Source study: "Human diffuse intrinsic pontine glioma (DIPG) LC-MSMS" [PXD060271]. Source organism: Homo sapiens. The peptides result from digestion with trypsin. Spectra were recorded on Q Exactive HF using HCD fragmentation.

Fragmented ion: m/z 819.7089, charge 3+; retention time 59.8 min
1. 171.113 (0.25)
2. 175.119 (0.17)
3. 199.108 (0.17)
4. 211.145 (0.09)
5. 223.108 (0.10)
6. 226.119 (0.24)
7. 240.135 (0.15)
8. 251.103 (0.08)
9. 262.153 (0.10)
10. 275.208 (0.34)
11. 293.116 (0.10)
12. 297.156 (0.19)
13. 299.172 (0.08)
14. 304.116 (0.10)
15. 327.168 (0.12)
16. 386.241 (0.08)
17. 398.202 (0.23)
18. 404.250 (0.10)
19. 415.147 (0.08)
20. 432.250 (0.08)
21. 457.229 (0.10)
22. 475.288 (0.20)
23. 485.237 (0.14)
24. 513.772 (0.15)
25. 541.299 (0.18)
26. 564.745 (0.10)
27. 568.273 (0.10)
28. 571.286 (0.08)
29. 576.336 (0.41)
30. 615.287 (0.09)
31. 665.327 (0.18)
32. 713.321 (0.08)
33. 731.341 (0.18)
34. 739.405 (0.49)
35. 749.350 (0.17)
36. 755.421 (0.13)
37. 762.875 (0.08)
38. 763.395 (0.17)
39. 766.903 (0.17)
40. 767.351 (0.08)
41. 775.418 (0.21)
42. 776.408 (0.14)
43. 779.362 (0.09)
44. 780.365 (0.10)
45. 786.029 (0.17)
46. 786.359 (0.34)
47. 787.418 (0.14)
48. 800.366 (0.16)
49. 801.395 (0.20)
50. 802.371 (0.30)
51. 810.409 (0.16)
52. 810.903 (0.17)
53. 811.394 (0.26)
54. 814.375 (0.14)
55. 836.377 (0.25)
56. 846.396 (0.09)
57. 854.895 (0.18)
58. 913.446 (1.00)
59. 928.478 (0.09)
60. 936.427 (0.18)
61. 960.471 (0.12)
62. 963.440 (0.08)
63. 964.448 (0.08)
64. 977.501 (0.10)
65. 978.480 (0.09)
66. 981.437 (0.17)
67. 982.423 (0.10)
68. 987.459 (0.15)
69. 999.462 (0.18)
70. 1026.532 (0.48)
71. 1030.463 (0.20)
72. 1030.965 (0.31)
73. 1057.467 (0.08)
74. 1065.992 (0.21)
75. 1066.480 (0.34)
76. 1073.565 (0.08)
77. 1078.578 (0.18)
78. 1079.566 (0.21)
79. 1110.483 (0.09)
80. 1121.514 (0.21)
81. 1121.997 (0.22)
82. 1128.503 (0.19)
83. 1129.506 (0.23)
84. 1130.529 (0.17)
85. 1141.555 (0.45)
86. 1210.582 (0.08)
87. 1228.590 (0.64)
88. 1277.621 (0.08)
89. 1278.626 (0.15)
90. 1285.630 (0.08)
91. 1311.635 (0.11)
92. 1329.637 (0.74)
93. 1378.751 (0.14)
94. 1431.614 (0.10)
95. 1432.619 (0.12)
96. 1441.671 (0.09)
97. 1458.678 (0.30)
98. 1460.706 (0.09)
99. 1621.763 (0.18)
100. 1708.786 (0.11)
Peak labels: 171.113 (a2), 199.108 (b2), 223.108 (YS-CO internal), 226.119 (PQ internal), 251.103 (YS internal), 275.208 (y2), 293.116 (YE internal), 297.156 (PQA internal), 299.172 (a3), 304.116 (TSD internal), 327.168 (b3), 386.241 (y3-H2O), 398.202 (b4), 404.250 (y3), 457.229 (y7(2+)), 475.288 (y4), 485.237 (b5), 513.772 (y8(2+)), 568.273 (b6-H2O), 571.286 (y9(2+)), 576.336 (y5), 665.327 (y11(2+)), 731.341 (b7-H2O), 739.405 (y6), 749.350 (b7), 786.029 (y20(3+)), 786.359 (y20(3+) iso1), 802.371 (y13-H2O(2+)), 836.377 (b8), 854.895 (y14(2+)), 913.446 (y7), 936.427 (y15(2+)), 981.437 (b9-H2O), 982.423 (b9-NH3), 1026.532 (y8), 1030.463 (y17(2+)), 1030.965 (y17(2+) iso1), 1057.467 (y18-NH3(2+)), 1065.992 (y18(2+)), 1110.483 (b10-H2O), 1121.514 (y19-NH3(2+)), 1128.503 (b10), 1129.506 (b10 iso1), 1141.555 (y9), 1210.582 (y10-H2O), 1228.590 (y10), 1311.635 (y11-H2O), 1329.637 (y11), 1431.614 (b13), 1432.619 (b13 iso1), 1441.671 (y12-NH3), 1458.678 (y12), 1621.763 (y13), 1708.786 (y14)
Putative IDs:
1. TPQASTYSYETSDLC[Propionamide]YTAEKK: 0.90
Modified residues: propionamide on C15
Elemental formula: C106H161N25O40S
Theoretical neutral mass: 2456.1053 Da
Error: -0.2 ppm
Intensity explained: 66%
Cleavages seen: 19 of 20
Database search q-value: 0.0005
Source protein: Microtubule-associated protein 1B (MAP1B, P46821)
Residues: 2051-2071
Protein's organism: Homo sapiens
Observed mass: 2456.105 Da